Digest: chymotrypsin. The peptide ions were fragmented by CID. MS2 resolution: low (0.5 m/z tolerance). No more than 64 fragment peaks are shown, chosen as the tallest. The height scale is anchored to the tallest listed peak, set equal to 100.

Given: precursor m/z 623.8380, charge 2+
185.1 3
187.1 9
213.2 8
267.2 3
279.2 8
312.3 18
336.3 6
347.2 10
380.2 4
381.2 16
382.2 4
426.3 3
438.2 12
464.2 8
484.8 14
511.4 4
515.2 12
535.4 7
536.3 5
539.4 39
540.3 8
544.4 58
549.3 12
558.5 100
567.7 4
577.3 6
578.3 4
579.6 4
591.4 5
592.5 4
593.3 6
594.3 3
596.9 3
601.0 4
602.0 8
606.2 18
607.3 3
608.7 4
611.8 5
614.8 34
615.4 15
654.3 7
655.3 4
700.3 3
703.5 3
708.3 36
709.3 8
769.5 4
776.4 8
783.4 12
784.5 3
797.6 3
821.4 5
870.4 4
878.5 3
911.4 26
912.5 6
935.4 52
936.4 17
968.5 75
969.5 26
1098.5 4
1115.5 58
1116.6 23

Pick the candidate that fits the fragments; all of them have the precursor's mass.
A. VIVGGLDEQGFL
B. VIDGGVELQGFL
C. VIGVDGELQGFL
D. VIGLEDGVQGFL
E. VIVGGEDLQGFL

Answer: A
Looking at matched b and y ions, we get 17 for A, 9 for B, 10 for C, 8 for D and 14 for E.

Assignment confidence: near certain
Ions assigned: 279.2 [y2], 336.3 [y3], 464.2 [y4], 593.3 [y5], 708.3 [y6], 821.4 [y7], 878.5 [y8], 935.4 [y9], 213.2 [b2], 312.3 [b3], 426.3 [b5], 539.4 [b6], 654.3 [b7], 783.4 [b8], 911.4 [b9], 968.5 [b10], 1115.5 [b11], 1098.5 [b11-17], 185.1 [a2], 511.4 [a6], 614.8 [precursor-18^2], 540.3 [b6 M+1], 594.3 [y5 M+1], 709.3 [y6 M+1], 784.5 [b8 M+1], 912.5 [b9 M+1], 936.4 [y9 M+1], 969.5 [b10 M+1], 1116.6 [b11 M+1]